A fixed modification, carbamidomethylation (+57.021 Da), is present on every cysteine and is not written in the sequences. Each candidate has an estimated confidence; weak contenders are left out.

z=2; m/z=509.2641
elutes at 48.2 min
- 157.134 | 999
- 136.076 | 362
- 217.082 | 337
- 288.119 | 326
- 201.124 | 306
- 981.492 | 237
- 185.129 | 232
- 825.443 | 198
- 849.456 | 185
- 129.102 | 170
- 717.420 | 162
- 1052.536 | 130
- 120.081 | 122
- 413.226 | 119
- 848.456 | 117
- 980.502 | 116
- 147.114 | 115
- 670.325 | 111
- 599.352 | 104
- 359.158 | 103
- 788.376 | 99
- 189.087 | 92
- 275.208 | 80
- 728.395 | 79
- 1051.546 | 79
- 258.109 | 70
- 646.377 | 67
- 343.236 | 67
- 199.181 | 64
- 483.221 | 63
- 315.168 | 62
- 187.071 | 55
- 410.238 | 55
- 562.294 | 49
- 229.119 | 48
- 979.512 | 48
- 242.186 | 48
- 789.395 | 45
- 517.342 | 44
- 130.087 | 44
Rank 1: DAQGEELKK 90%
PTMs: none | Chemical formula: C42H72N12O17 | Calculated monoisotopic mass: 1016.5138 Da | Precursor mass error: -0.2 ppm | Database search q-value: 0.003 | Protein match: ELKS/Rab6-interacting/CAST family member 1 (Erc1, Q99MI1) | Position in protein: 451-459 | Taxon: Mus musculus
Interpreted peaks: 129.10: y1-H2O, 130.09: y1-NH3, 147.11: y1, 187.07: b2, 275.21: y2, 517.34: y4, 646.38: y5

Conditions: The specimen is from Mus musculus. Sample conditions: material: primary myoblasts; genotype: floxed control (Tnf flox); time: 2 days differentiation; extract: nuclear protein fraction. The peptides come from proteins digested with trypsin. Spectra were recorded on Orbitrap Exploris 480 using HCD fragmentation.